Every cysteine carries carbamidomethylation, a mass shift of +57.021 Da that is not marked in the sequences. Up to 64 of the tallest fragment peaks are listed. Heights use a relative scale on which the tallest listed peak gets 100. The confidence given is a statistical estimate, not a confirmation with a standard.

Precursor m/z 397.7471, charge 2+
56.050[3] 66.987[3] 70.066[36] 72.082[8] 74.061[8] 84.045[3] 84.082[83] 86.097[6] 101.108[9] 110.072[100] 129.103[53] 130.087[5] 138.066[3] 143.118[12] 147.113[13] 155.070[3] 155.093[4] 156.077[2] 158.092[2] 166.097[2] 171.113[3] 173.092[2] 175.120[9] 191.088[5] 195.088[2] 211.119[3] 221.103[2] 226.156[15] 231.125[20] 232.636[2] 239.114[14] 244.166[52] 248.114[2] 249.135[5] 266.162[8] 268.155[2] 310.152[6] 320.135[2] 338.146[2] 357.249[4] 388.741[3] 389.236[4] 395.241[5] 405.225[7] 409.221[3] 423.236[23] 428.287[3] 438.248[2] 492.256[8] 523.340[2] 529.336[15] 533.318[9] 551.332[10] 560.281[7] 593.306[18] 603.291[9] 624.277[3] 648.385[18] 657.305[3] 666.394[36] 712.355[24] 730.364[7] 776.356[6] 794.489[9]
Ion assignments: 147.113: y1; 244.166: y2; 357.249: y3; 428.287: y4; 529.336: y5; 666.394: y6; 266.162: b2; 438.248: b4; 551.332: b5; 648.385: b6; 129.103: y1-H2O; 130.087: y1-NH3; 226.156: y2-H2O; 249.135: b2-NH3; 533.318: b5-H2O; 101.108: a1; 523.340: a5; 388.741: p-H2O 2+; 389.236: p-NH3 2+; 794.489: p; 173.092: int TA; 211.119: int HT-CO; 221.103: int HT-H2O; 239.114: int HT; 310.152: int HTA; 423.236: int HTAL; 70.066: immonium P; 74.061: immonium T; 84.082: immonium K-NH3; 86.097: immonium L/I; 110.072: immonium H
Candidate: KHTALPK
Est. probability: 99%
Mods: none
Theoretical neutral mass: 793.4810 Da
Intensity explained: 74%
Bond coverage: 6 of 6
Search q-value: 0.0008
Protein match: Acetylglutamate kinase (argB, A0ABY3ZAL0)
Organism: Streptomyces rimosus
Observed mass: 793.480 Da

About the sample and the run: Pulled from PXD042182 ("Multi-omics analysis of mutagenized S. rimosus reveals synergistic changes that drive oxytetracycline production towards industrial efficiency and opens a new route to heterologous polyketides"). The sample is from Streptomyces rimosus subsp. rimosus. Sample details: material: cells. Digested with trypsin. Instrument used: Q Exactive HF. Fragment m/z values are singly charged equivalents where a charge could be assigned, and as recorded otherwise.